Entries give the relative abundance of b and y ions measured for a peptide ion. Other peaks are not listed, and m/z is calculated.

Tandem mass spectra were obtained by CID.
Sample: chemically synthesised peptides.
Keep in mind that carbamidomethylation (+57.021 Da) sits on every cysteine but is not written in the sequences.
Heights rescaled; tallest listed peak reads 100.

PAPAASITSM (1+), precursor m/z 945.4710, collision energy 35
337.187 7 b4
408.224 21 b5
495.256 25 b6
538.254 4 y5
608.340 14 b7
609.291 5 y6
709.388 23 b8
777.381 100 y8
796.420 21 b9
848.418 2 y9

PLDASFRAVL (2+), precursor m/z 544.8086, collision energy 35
211.144 14 b2
231.170 1 y2
326.171 23 b3
394.208 8 b7 2+
397.208 12 b4
429.727 39 b8 2+
458.309 5 y4
479.261 100 b9 2+
484.240 5 b5
605.377 12 y5
692.409 23 y6
763.446 18 y7
787.410 4 b7
858.447 11 b8
878.473 65 y8
957.515 6 b9
991.557 8 y9

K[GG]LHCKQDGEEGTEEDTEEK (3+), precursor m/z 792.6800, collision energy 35
276.155 14 y2
356.229 25 b2
455.240 12 b6 2+
493.288 23 b3
506.246 54 y4
512.753 83 b7 2+
541.264 19 b8 2+
583.738 2 y10 2+
605.785 84 b9 2+
621.273 39 y5
653.319 24 b4
670.307 92 b10 2+
676.770 7 y12 2+
698.817 27 b11 2+
734.284 2 y13 2+
749.341 44 b12 2+
750.315 36 y6
781.414 84 b5
798.313 4 y14 2+
813.862 14 b13 2+
862.361 28 y15 2+
878.384 19 b14 2+
879.358 45 y7
909.472 2 b6
935.897 53 b15 2+
942.376 25 y16 2+
980.405 31 y8
986.421 15 b16 2+
1010.905 94 y17 2+
1024.499 17 b7
1037.427 100 y9
1050.942 96 b17 2+
1067.448 8 y18 2+
1081.521 4 b8
1115.464 29 b18 2+
1166.469 42 y10
1210.563 3 b9
1295.512 4 y11
1339.606 3 b10
1352.534 26 y12
1467.561 6 y13
1497.675 2 b12